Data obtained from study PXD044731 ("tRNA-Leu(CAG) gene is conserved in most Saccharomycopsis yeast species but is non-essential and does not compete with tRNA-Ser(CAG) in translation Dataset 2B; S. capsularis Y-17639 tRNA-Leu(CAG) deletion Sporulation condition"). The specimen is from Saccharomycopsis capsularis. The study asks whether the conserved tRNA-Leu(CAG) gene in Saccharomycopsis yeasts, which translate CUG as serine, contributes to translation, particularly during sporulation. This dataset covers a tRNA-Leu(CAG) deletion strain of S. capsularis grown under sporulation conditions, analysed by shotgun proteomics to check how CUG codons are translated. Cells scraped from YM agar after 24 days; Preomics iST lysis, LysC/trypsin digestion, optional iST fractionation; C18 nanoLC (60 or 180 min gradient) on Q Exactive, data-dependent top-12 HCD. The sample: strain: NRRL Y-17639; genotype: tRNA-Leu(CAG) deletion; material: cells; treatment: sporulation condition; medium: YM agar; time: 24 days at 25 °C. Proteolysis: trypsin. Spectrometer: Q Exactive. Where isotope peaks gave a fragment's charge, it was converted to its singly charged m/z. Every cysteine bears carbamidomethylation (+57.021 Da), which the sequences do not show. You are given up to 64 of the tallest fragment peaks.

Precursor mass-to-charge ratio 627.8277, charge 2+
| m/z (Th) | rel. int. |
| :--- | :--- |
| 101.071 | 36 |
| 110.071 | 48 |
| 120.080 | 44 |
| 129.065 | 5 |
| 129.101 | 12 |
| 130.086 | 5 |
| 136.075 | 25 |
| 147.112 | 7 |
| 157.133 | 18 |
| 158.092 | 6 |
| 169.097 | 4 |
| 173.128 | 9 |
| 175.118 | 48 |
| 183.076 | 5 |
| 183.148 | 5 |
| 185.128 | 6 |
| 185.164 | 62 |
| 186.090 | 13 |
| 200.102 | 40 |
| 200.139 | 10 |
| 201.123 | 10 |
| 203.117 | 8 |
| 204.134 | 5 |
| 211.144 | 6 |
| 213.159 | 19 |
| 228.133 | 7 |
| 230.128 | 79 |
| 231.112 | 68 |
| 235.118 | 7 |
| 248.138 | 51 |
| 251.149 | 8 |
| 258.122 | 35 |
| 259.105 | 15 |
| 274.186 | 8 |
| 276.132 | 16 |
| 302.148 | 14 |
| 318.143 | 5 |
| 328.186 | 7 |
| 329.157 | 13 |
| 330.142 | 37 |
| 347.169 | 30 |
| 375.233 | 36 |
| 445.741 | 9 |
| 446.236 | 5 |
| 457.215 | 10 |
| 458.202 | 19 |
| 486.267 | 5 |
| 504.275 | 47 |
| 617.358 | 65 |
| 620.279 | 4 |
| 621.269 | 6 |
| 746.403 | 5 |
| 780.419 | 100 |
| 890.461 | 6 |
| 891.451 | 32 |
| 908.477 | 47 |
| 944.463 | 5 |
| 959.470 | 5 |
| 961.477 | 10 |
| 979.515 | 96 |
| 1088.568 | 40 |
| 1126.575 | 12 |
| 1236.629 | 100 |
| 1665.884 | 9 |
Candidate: QFAQYLETVR - secure, 99%
Molecular formula: C57H87N15O17; Calculated monoisotopic mass: 1253.6404 Da; Precursor mass error: +0.3 ppm; Bond coverage: 9 of 9; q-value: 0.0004; Neutral mass: 1253.641 Da
Interpreted peaks: 101.071 a1, 120.080 immonium F, 136.075 immonium Y, 158.092 y1-NH3, 173.128 int(TV-CO), 175.118 y1, 200.102 int(AQ), 201.123 int(TV), 248.138 a2, 258.122 b2-H2O, 259.105 b2-NH3, 274.186 y2, 276.132 b2, 329.157 b3-H2O, 330.142 b3-NH3, 347.169 b3, 375.233 y3, 445.741 y7-H2O 2+, 457.215 b4-H2O, 458.202 b4-NH3, 486.267 y4-H2O, 504.275 y4, 617.358 y5, 620.279 b5-H2O, 621.269 b5-NH3, 780.419 y6, 890.461 y7-H2O, 891.451 y7-NH3, 908.477 y7, 979.515 y8, 1126.575 y9